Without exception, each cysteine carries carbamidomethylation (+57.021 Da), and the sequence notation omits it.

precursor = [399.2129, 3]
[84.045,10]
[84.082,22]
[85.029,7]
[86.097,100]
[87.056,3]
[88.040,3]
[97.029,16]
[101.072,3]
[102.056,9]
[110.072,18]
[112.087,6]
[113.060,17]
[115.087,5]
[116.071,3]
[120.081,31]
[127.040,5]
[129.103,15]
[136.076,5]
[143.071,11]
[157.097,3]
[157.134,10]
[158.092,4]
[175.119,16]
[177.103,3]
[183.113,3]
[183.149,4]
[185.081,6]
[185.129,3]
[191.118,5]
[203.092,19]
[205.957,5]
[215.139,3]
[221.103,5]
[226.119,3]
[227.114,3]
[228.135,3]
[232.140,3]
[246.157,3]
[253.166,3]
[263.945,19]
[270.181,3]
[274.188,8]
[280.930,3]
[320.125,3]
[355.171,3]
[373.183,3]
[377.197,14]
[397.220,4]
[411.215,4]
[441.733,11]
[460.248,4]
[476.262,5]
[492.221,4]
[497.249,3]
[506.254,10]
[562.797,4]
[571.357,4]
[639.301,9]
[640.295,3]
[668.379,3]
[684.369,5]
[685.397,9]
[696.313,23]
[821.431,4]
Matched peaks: y1 (175.119); y2 (232.140); y4 (476.262); y7(2+) (441.733); y8(2+) (506.254); y9(2+) (562.797); b2 (185.129); y1-NH3 (158.092); y8-H2O(2+) (497.249); a2 (157.134); int. ESR-H2O (355.171); int. ESR (373.183); immonium E-H2O (84.045); immonium L/I (86.097); immonium E (102.056); immonium R-NH3 (112.087); immonium F (120.081); immonium Y (136.076)
Top candidate: ALESRYPFGR
Confidence in the match: 99%
Modified residues: none | Bonds covered: 6 of 9 | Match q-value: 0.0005 | Precursor neutral mass: 1194.617 Da

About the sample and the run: Cleavage enzyme: trypsin. Fragment spectra were generated by HCD and measured on Q Exactive HF.